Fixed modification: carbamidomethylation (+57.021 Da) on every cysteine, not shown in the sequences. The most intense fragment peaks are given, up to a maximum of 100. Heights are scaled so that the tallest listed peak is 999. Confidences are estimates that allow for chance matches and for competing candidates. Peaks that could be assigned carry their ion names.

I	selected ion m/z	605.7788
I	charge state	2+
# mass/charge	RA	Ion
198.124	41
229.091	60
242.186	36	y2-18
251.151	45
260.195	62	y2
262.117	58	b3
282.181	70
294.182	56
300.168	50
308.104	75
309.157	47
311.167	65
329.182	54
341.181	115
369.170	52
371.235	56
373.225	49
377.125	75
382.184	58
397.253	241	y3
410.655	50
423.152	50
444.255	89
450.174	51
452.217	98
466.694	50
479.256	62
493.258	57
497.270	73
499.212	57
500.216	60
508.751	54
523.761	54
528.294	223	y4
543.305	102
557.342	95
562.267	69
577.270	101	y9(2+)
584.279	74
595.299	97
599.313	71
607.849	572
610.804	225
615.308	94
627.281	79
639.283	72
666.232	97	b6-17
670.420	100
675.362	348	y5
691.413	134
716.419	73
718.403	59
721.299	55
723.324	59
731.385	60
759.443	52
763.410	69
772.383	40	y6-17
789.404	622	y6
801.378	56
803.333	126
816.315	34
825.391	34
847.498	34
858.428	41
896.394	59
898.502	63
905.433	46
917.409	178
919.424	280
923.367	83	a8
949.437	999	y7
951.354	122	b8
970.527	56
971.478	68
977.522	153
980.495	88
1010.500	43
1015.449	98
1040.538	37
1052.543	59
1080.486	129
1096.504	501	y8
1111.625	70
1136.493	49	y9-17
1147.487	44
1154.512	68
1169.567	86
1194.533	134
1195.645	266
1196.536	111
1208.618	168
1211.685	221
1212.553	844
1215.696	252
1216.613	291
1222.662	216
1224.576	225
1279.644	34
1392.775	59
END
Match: GGFCNFMHLK, probability 99%
Formula: C54H79N15O13S2; Monoisotopic mass: 1209.5423 Da; Error: +0.6 ppm; Bonds covered: 8 of 9; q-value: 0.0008; Protein's organism: Mus musculus; Precursor neutral mass: 1209.543 Da; Order taken from the database: L9-K10

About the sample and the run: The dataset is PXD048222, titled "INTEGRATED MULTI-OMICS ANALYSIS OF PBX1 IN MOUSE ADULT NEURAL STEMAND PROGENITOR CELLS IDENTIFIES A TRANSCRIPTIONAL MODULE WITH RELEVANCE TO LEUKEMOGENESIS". Biological source: Mus musculus. Enzyme: trypsin. Spectra from timsTOF Pro 2. Multiply charged fragments may be listed at their singly charged m/z, since the data were charge-deconvoluted.